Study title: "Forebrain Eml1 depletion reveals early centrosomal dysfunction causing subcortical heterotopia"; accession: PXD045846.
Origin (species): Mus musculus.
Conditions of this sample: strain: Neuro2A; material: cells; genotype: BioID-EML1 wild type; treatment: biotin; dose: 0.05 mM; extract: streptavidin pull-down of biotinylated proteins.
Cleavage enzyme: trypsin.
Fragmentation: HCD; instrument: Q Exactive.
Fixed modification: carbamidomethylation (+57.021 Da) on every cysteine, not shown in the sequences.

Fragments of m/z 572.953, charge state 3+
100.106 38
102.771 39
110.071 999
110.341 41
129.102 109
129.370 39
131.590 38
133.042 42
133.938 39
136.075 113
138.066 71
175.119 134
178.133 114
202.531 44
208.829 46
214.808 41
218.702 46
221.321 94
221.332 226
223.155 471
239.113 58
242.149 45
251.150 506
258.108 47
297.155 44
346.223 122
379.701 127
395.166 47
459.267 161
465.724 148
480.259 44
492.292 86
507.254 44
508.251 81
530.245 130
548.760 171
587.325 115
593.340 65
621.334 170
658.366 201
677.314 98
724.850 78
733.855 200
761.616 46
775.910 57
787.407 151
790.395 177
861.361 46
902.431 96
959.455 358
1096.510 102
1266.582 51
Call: HLLGAEHGDEAQGGGLR
Match confidence: 99%
Chemical formula: C71H113N25O25
Calculated monoisotopic mass: 1715.8339 Da
Intensity explained: 75%
Bonds covered: 12 of 16
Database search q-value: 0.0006
Taxon: Mus musculus
Precursor neutral mass: 1715.837 Da
Interpreted peaks: 110.071 H immonium | 251.150 b2 | 223.155 a2 | 959.455 y10 | 658.366 y7 | 733.855 y15++ | 790.395 y16++ | 548.760 y11++ | 621.334 b6 | 459.267 y5 | 787.407 y8 | 465.724 b9++ | 175.119 y1 | 530.245 b10++ | 379.701 b7++ | 346.223 b3-H2O | 587.325 y6 | 1096.510 y11 | 677.314 y14++ | 902.431 y9 | 492.292 b5 | 724.850 y15-H2O++ | 593.340 a6 | 395.166 int(GAEH) | 258.108 int(GAE) | 242.149 int(LGA)